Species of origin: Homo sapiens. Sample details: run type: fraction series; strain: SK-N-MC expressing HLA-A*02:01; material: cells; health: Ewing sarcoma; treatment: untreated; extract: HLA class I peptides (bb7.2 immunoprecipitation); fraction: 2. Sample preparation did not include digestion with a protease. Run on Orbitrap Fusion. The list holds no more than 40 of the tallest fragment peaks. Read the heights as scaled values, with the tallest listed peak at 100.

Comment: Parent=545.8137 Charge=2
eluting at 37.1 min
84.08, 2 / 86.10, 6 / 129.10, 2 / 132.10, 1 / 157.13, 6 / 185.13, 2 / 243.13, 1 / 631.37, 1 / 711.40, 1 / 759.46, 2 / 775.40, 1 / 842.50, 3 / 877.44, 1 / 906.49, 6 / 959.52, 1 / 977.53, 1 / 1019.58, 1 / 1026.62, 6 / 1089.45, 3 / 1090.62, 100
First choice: AIM(ox)KKLEEL
Probability correct: 0.99
Formula: C48H87N11O15S | Calculated mass: 1089.6104 Da | Mass error: +2.3 ppm | Bond coverage: 5 of 8 | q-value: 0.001 | Organism: Homo sapiens | Order taken from the database: K5-E8
Peaks accounted for: 1090.62: parent+, 157.13: a2+, 906.49: y7+, 86.10: immonium L/I, 842.50: y7-CH4SO+, 759.46: y6+, 185.13: b2+, 84.08: immonium K-NH3, 243.13: y2-H2O+, 1019.58: y8+, 132.10: y1+, 959.52: b8+, 631.37: y5+